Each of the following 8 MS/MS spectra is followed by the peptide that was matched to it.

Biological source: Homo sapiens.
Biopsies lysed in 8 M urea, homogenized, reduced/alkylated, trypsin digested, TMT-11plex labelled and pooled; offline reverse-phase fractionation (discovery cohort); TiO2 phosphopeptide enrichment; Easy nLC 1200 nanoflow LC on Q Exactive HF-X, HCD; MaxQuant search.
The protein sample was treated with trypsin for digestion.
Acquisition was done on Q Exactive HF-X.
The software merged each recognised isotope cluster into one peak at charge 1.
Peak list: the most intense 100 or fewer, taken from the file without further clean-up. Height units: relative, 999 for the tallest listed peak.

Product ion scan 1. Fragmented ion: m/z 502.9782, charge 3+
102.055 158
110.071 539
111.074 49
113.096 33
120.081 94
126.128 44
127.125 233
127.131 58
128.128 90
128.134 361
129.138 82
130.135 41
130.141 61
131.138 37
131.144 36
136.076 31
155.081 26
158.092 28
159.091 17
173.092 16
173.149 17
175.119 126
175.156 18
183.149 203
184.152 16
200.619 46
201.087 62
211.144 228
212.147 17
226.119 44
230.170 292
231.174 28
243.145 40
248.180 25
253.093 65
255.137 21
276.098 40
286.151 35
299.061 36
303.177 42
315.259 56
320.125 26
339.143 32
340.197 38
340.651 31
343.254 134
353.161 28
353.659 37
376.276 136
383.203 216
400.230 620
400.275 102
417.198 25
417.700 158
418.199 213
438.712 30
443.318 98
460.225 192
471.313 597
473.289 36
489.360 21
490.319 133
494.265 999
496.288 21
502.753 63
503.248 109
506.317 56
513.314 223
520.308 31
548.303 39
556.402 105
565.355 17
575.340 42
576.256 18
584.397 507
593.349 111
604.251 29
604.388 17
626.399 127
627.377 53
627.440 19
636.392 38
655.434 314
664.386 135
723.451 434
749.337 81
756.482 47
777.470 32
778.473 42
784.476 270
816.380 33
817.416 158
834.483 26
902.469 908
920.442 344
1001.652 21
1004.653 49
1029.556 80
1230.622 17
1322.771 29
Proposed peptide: [+229.1629]-IGAIAEPLLPGAR (almost certain)
Elemental formula: C66[13C]4H120N17[15N]O18 | Bonds covered: 11 of 12 | Protein: Eosinophil peroxidase (EPX, P11678) | Location: 616-628
Matched peaks: 400.230: y4, 471.313: b3, 584.397: b4, 723.451: y7, 128.134: reporter ion, 655.434: b5, 230.170: intact tag, 784.476: b6, 127.125: reporter ion, 513.314: y5, 383.203: y4-17, 102.055: E immonium, 343.254: b1, 626.399: y6, 175.119: y1, 556.402: a4, 400.275: b2, 443.318: a3, 128.128: reporter ion, 129.138: reporter ion, 130.141: reporter ion, 127.131: reporter ion, 315.259: a1, 756.482: a6, 200.619: y4(2+), 126.128: reporter ion, 226.119: int. PGA, 303.177: y3, 130.135: reporter ion, 131.138: reporter ion, 131.144: reporter ion, 286.151: y3-17, 231.174: intact tag+i, 158.092: y1-17, 834.483: y8-18, 496.288: y5-17, 627.440: a5

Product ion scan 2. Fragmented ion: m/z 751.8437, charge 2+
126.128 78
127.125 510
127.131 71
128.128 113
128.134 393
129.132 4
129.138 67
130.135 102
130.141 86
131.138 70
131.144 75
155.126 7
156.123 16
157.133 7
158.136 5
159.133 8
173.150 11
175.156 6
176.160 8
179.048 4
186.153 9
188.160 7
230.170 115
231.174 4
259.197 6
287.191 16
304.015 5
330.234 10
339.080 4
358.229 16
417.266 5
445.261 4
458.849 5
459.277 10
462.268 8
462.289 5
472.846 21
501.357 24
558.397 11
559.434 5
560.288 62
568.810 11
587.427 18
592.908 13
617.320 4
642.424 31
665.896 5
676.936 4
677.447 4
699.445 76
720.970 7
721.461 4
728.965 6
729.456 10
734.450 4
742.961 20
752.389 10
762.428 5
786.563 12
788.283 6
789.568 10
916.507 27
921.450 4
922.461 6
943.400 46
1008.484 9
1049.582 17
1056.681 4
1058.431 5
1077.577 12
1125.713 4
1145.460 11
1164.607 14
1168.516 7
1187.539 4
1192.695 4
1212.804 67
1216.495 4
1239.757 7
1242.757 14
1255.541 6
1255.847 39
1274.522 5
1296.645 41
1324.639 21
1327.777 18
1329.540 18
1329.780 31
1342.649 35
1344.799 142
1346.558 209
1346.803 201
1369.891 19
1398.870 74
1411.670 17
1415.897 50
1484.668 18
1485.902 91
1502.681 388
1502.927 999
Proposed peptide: [+229.1629]-GASDK[+229.1629]C[+57.0215]SC[+57.0215]C[+57.0215] (highly likely)
Elemental formula: C52[13C]8H101N15[15N]2O21S3 | Bonds covered: 8 of 8 | Protein: Metallothionein-2 (MT2A, P02795) | Location: 52-60
Matched peaks: 127.125: reporter ion, 128.134: reporter ion, 1502.681: precursor, 230.170: intact tag, 128.128: reporter ion, 130.135: reporter ion, 130.141: reporter ion, 126.128: reporter ion, 131.144: reporter ion, 127.131: reporter ion, 131.138: reporter ion, 129.138: reporter ion, 560.288: b4, 943.400: y5, 1296.645: a8, 1324.639: b8, 1049.582: a6, 358.229: b2, 287.191: b1, 1164.607: b7, 1077.577: b6, 1145.460: y7, 459.277: b5(2+), 330.234: a2, 259.197: a1, 1058.431: y6, 417.266: a3, 445.261: b3, 1216.495: y8, 231.174: intact tag+i, 129.132: reporter ion, 179.048: y1, 339.080: y2

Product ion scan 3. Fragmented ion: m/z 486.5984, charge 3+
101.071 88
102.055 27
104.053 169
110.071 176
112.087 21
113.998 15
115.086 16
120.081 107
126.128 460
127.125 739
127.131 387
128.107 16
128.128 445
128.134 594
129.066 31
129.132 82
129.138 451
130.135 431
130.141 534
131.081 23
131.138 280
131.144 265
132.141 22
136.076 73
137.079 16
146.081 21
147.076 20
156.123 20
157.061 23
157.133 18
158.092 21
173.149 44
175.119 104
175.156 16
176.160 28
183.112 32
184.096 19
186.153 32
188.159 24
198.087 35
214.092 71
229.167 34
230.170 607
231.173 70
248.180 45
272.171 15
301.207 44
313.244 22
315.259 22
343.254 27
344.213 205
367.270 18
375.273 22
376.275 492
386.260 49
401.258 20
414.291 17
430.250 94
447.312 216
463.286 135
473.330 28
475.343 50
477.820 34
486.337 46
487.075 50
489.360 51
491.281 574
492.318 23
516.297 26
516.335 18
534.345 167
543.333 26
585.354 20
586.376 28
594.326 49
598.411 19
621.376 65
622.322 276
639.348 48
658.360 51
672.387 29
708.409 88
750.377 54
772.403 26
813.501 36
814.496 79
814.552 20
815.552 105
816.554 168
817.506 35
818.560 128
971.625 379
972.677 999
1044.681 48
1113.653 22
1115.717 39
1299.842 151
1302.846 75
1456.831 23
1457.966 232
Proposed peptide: [+229.1629]-NFMQSSSAK[+229.1629] (almost certain)
Elemental formula: C57[13C]8H106N14[15N]2O19S | Bonds covered: 8 of 8 | Protein: Synaptopodin-2 (SYNPO2, Q9UMS6) | Location: 744-752
Matched peaks: 127.125: reporter ion, 230.170: intact tag, 128.134: reporter ion, 491.281: b2, 130.141: reporter ion, 376.275: y1, 126.128: reporter ion, 129.138: reporter ion, 128.128: reporter ion, 130.135: reporter ion, 127.131: reporter ion, 131.138: reporter ion, 622.322: b3, 131.144: reporter ion, 447.312: y2, 344.213: b1, 104.053: M immonium, 534.345: y3, 463.286: a2, 120.081: F immonium, 708.409: y5, 101.071: Q immonium, 129.132: reporter ion, 231.173: intact tag+i, 621.376: y4, 750.377: b4, 594.326: a3, 132.141: reporter ion+i, 516.335: y3-18

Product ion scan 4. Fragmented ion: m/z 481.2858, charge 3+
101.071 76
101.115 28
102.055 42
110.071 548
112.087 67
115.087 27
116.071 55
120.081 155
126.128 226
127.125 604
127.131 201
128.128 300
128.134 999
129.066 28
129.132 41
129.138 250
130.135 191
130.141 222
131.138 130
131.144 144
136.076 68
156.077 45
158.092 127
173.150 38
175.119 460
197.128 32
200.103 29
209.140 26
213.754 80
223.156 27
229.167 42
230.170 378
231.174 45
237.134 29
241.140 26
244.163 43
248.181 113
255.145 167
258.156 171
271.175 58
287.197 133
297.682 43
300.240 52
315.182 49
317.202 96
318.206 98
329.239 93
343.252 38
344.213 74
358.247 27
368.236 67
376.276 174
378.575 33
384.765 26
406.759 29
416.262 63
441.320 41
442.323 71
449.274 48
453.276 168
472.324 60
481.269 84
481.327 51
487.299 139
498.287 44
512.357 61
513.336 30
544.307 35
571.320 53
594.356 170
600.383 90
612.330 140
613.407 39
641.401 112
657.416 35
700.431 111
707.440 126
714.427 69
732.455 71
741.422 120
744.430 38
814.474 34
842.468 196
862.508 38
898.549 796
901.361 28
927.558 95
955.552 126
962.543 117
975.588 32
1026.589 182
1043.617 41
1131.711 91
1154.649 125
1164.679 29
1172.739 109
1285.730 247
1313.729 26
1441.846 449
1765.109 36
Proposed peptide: [+229.1629]-RENVNLAQIR (almost certain)
Elemental formula: C58[13C]4H109N20[15N]O18 | Bonds covered: 7 of 9 | Protein: Coatomer subunit delta (ARCN1, P48444) | Location: 122-131
Matched peaks: 128.134: reporter ion, 127.125: reporter ion, 175.119: y1, 1441.846: precursor, 230.170: intact tag, 128.128: reporter ion, 129.138: reporter ion, 126.128: reporter ion, 130.141: reporter ion, 127.131: reporter ion, 842.468: b5, 130.135: reporter ion, 1026.589: b7, 131.144: reporter ion, 612.330: b3-17, 487.299: y4, 131.138: reporter ion, 158.092: y1-17, 955.552: b6, 1154.649: b8, 927.558: a6, 600.383: y5, 101.071: Q immonium, 714.427: y6, 112.087: R-17 immonium, 416.262: y3, 271.175: y2-17, 315.182: b3(2+), 231.174: intact tag+i, 498.287: b2-17, 102.055: E immonium, 129.132: reporter ion, 814.474: a5

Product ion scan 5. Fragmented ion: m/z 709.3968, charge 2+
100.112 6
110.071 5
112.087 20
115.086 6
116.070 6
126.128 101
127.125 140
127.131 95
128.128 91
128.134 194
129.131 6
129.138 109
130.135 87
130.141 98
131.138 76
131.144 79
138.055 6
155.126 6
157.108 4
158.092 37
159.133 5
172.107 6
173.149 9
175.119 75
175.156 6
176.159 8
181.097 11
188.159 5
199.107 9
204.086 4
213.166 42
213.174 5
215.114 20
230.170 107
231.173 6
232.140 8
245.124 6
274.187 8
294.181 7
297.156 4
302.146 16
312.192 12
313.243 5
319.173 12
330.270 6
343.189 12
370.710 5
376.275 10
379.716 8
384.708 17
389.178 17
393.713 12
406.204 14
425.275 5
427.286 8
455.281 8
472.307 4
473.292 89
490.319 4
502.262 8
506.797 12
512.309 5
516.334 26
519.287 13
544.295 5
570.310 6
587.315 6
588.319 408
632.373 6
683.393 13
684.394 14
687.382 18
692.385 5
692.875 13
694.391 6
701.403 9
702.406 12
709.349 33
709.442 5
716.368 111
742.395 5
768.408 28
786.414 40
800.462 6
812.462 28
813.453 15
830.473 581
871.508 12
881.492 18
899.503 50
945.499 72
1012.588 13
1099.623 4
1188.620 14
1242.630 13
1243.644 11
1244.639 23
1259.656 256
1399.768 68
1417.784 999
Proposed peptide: [+229.1629]-KDDPTLLSSGR (highly likely)
Elemental formula: C57[13C]4H105N16[15N]O21 | Bonds covered: 8 of 10 | Protein: Protein-L-isoaspartate(D-aspartate) O-methyltransferase (PCMT1, P22061) | Location: 125-135
Matched peaks: 1417.784: precursor, 830.473: y8, 588.319: b3, 128.134: reporter ion, 127.125: reporter ion, 129.138: reporter ion, 230.170: intact tag, 126.128: reporter ion, 130.141: reporter ion, 127.131: reporter ion, 128.128: reporter ion, 473.292: b2, 130.135: reporter ion, 131.144: reporter ion, 131.138: reporter ion, 175.119: y1, 945.499: y9, 899.503: b6, 786.414: b5, 158.092: y1-17, 768.408: b5-18, 812.462: y8-18, 215.114: y2-17, 112.087: R-17 immonium, 881.492: b6-18, 384.708: b5-18(2+), 389.178: y4-17, 302.146: y3-17, 813.453: y8-17, 406.204: y4, 519.287: y5, 1012.588: b7, 871.508: a6, 393.713: b5(2+), 319.173: y3, 506.797: b7(2+), 312.192: int. PTL, 181.097: int. PT-18, 199.107: int. PT, 502.262: y5-17, 232.140: y2, 455.281: b2-18, 294.181: int. PTL-18, 330.270: a1, 129.131: reporter ion, 632.373: y6, 570.310: b3-18, 231.173: intact tag+i, 512.309: int. PTLLS, 425.275: int. PTLL, 157.108: y1-18, 1099.623: b8

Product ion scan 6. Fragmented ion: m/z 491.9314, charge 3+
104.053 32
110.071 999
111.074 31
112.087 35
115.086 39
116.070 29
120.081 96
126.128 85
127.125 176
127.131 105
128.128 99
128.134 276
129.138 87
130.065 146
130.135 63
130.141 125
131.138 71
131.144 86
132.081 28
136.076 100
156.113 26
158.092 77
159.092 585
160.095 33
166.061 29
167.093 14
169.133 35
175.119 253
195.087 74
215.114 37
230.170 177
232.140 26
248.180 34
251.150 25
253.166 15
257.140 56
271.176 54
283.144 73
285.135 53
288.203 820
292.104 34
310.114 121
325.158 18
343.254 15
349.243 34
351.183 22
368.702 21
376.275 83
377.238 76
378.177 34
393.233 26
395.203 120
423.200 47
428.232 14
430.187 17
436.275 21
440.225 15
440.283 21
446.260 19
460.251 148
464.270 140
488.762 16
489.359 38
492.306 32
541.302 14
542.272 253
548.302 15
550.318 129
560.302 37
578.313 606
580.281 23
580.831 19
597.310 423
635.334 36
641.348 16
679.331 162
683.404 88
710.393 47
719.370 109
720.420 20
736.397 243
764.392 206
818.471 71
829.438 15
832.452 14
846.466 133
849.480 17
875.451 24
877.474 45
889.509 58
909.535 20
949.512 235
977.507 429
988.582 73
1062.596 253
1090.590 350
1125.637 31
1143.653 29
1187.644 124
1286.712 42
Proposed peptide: [+229.1629]-FSNWLHGDLR (almost certain)
Elemental formula: C65[13C]4H101N18[15N]O17 | Bonds covered: 8 of 9 | Protein: Methanethiol oxidase (SELENBP1, Q13228) | Location: 324-333
Matched peaks: 110.071: H immonium, 288.203: y2, 578.313: b3, 159.092: W immonium, 597.310: y5, 128.134: reporter ion, 175.119: y1, 736.397: a4, 764.392: b4, 230.170: intact tag, 127.125: reporter ion, 460.251: y4, 464.270: b2, 550.318: a3, 130.141: reporter ion, 310.114: int. HGD, 127.131: reporter ion, 128.128: reporter ion, 120.081: F immonium, 129.138: reporter ion, 131.144: reporter ion, 126.128: reporter ion, 158.092: y1-17, 377.238: b1, 195.087: int. HG, 131.138: reporter ion, 130.135: reporter ion, 271.176: y2-17, 710.393: y6, 423.200: int. LHGD, 877.474: b5, 560.302: b3-18, 112.087: R-17 immonium, 349.243: a1, 160.095: W immonium+i, 111.074: H immonium+i, 251.150: int. LH, 580.281: y5-17, 436.275: a2, 446.260: b2-18, 849.480: a5, 440.225: y7-17(2+), 167.093: int. HG-28

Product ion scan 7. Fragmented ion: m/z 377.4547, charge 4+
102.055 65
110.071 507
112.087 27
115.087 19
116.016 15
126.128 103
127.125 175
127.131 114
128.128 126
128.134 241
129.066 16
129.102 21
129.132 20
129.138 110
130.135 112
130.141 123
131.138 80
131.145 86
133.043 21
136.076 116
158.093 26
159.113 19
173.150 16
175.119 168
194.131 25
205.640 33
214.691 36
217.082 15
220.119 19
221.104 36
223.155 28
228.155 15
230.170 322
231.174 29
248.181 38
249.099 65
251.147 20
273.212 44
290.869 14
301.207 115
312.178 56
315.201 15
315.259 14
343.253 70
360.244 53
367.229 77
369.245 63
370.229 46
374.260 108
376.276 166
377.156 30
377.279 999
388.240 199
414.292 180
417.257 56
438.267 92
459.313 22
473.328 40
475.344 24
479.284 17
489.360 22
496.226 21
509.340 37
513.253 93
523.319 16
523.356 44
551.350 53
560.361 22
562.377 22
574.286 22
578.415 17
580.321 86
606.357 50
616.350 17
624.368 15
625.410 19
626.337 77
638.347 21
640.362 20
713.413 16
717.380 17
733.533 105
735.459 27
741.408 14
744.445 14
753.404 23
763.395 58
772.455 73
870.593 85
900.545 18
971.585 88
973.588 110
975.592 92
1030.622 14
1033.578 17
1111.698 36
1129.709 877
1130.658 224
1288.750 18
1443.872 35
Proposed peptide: [+229.1629]-ASVEQHINSHR (almost certain)
Elemental formula: C60[13C]4H104N21[15N]O20 | Bonds covered: 8 of 10 | Protein: Desmoplakin (DSP, P15924) | Location: 212-222
Matched peaks: 110.071: H immonium, 230.170: intact tag, 128.134: reporter ion, 388.240: b2, 127.125: reporter ion, 175.119: y1, 128.128: reporter ion, 130.141: reporter ion, 301.207: b1, 127.131: reporter ion, 130.135: reporter ion, 129.138: reporter ion, 126.128: reporter ion, 513.253: y4, 131.145: reporter ion, 131.138: reporter ion, 626.337: y5, 102.055: E immonium, 763.395: y6, 312.178: y2, 360.244: a2, 370.229: b2-18, 273.212: a1, 231.174: intact tag+i, 112.087: R-17 immonium, 158.093: y1-17, 459.313: a3, 496.226: y4-17, 129.132: reporter ion, 616.350: b4

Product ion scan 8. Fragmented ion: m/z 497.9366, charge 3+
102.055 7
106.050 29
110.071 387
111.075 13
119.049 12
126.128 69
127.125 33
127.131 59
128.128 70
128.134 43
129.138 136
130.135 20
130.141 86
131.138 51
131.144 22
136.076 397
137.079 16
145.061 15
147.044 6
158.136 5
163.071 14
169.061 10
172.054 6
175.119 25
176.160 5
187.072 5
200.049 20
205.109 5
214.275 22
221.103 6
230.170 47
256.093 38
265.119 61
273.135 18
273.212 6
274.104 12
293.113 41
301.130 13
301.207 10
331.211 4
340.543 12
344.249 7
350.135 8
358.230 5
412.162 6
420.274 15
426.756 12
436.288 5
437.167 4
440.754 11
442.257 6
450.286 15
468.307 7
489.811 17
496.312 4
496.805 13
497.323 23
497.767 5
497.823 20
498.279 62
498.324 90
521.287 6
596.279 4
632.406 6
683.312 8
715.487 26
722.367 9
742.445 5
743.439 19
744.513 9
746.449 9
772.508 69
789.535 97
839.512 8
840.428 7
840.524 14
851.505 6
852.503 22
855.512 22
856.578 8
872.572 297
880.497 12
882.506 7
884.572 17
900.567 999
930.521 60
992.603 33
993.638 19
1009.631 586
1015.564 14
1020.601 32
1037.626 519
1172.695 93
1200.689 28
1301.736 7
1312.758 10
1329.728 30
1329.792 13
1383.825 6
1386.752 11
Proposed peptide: [+229.1629]-AGK[+229.1629]GQHYEGS (almost certain)
Elemental formula: C59[13C]8H104N16[15N]2O20 | Bonds covered: 9 of 9 | Protein: Cornulin (CRNN, Q9UBG3) | Location: 126-135
Matched peaks: 900.567: b5, 1009.631: a6, 1037.626: b6, 136.076: Y immonium, 110.071: H immonium, 872.572: a5, 129.138: reporter ion, 1172.695: a7, 130.141: reporter ion, 128.128: reporter ion, 126.128: reporter ion, 772.508: b4, 265.119: int. YE-28, 127.131: reporter ion, 131.138: reporter ion, 230.170: intact tag, 128.134: reporter ion, 293.113: int. YE, 127.125: reporter ion, 1020.601: b6-17, 1329.728: b8, 106.050: y1, 1200.689: b7, 715.487: b3, 131.144: reporter ion, 130.135: reporter ion, 273.135: int. HY-28, 137.079: Y immonium+i, 145.061: y2-18, 163.071: y2, 301.130: int. HY, 111.075: H immonium+i, 274.104: y3-18, 1386.752: b9, 301.207: b1, 169.061: int. EG-18, 744.513: a4, 350.135: int. YEG, 102.055: E immonium, 1301.736: a8, 273.212: a1, 187.072: int. EG, 358.230: b2, 437.167: y4-18